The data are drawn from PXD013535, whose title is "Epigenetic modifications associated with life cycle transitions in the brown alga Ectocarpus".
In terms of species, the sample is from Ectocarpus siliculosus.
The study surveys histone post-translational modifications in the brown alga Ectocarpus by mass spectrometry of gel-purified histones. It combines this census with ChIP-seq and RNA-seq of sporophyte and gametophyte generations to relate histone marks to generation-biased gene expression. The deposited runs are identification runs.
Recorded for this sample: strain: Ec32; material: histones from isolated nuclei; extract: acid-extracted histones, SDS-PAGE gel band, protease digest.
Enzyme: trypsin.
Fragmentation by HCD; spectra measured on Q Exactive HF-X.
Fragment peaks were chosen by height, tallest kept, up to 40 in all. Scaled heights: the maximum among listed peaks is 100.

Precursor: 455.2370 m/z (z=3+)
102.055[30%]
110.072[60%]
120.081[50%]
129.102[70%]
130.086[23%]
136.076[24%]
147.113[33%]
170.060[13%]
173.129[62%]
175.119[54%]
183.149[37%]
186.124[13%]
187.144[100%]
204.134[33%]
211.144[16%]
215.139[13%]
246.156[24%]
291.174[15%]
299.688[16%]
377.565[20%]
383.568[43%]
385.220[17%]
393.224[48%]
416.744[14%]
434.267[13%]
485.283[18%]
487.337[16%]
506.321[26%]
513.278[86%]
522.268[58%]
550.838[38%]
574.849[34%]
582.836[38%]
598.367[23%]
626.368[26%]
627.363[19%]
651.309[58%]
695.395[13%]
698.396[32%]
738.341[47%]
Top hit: IRDQLSEEFAR (firm, 99%)
Calculated mass: 1362.6892 Da
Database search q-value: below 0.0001
Species: Ectocarpus siliculosus
Measured neutral mass: 1362.689 Da
Order taken from the database: I1-D3
Peak labels: [(102.06, "Imm-E"), (120.08, "Imm-F"), (175.12, "y1"), (246.16, "y2"), (385.22, "b3"), (393.22, "y3"), (485.28, "a4"), (513.28, "b4"), (522.27, "y4"), (598.37, "a5"), (626.37, "b5"), (651.31, "y5"), (738.34, "y6")]